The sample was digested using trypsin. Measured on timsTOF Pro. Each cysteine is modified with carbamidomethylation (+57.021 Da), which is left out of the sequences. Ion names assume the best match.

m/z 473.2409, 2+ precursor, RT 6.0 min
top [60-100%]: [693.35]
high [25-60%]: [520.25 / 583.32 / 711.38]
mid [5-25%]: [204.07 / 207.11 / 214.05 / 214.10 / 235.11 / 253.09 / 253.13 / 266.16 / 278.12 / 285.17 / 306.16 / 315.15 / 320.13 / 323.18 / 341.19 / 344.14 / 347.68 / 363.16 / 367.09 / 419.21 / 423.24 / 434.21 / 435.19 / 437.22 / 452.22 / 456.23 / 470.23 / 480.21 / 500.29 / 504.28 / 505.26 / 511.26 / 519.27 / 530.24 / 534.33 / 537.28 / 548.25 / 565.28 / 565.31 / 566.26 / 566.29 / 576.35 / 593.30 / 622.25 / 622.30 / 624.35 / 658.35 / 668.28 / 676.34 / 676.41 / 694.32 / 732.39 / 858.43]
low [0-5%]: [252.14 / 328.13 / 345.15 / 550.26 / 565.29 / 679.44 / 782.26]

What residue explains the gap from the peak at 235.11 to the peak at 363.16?
Taking the difference yields 128.05, in agreement with glutamine (Q), residue mass 128.06.

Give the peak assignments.
a2 at 207.11, b2 at 235.11, y3-H2O at 323.18, y3 at 341.19, b3-H2O at 345.15, y6-NH3++ at 347.68, b3 at 363.16, y4-H2O at 452.22, y4 at 470.23, y5-H2O at 565.31, y5-NH3 at 566.29, y5 at 583.32, y6 at 711.38, y7 at 858.43

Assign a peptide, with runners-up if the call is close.
SFQIEGHK
P(correct): 99%
Runners-up: none in contention

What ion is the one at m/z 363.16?
The annotation at m/z 363.16 is b3, which stands for the first 3 residues (SFQ), charge 1+.

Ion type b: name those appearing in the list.
b2 and b3.

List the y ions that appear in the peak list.
y3, y4, y5, y6 and y7.

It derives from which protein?
Complement factor H (LOC110524788, A0A8C7PFF8, Oncorhynchus mykiss), residues 585 to 592.